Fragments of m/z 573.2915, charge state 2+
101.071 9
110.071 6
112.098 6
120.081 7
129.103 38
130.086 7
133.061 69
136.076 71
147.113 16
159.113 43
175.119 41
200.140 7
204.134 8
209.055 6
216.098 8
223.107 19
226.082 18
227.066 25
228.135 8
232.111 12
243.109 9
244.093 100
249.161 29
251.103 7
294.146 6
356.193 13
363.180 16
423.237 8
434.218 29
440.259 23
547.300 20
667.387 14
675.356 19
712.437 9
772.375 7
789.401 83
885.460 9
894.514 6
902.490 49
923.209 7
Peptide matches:
1. DQINQLAGMR	0.99
Modifications: none
Molecular formula: C46H80N16O16S
Calculated monoisotopic mass: 1144.5659 Da
Error: +2.2 ppm
Backbone bonds with an ion: 7 of 9
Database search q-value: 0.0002
Protein match: DNA-directed RNA polymerase subunit beta' (rpoC, S5ZS96)
Protein positions: 704-713
Order taken from the database: D1-Q2, G8-M9
Explained peaks: 101.071 immonium Q, 175.119 y1, 200.140 internal-IN-28, 216.098 a2, 226.082 b2-18, 227.066 b2-17, 228.135 internal-IN, 243.109 internal-NQ, 244.093 b2, 356.193 internal-QIN, 363.180 y3, 434.218 y4, 547.300 y5, 675.356 y6, 772.375 y7-17, 789.401 y7, 885.460 y8-17, 902.490 y8

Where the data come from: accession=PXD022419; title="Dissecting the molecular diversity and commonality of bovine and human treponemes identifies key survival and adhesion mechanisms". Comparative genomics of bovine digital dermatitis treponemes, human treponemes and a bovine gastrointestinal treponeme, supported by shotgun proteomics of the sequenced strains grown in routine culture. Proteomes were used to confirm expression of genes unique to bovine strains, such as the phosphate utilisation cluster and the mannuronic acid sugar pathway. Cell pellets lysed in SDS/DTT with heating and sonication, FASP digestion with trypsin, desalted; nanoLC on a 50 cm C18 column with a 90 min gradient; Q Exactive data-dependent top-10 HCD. Conditions of this sample: organism: Treponema pedis; material: cell pellet. The enzyme used for digestion was trypsin. Recorded on Q Exactive.